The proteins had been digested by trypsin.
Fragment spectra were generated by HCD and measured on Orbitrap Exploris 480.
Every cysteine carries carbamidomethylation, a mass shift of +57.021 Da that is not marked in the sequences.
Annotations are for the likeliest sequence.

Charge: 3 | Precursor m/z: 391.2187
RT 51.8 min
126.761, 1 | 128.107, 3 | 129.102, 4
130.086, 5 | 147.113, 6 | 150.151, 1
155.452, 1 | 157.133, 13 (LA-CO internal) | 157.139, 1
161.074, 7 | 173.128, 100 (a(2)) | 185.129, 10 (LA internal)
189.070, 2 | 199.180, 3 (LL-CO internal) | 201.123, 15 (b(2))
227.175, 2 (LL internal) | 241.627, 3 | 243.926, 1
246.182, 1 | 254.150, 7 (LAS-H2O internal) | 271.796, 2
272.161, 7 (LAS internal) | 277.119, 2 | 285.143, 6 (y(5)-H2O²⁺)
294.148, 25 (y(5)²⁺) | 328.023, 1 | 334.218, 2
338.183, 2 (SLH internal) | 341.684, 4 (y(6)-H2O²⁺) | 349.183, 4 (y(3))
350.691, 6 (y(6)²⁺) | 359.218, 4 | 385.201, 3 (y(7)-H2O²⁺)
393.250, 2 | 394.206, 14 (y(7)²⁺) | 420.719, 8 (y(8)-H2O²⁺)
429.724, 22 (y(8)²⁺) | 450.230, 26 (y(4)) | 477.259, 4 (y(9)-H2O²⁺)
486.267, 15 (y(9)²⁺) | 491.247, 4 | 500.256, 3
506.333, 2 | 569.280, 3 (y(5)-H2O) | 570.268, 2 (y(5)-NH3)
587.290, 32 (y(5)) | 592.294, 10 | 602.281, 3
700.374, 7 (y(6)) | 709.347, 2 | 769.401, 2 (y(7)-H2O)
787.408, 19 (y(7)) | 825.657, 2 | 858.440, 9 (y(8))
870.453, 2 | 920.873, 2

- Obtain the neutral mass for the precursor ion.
  1170.634 Da, from (m/z − 1.00728) × 3.

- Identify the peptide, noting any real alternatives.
  SLLASLHTSRS
Estimated probability: 99%

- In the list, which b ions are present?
  b2.

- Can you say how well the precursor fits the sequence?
  The calculated m/z equals 391.2192; accordingly, the error equals -1.2 ppm.

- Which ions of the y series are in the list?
  y3, y4, y5, y6, y7, y8 and y9.

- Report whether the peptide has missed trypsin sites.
  Missed sites: 1, after R10.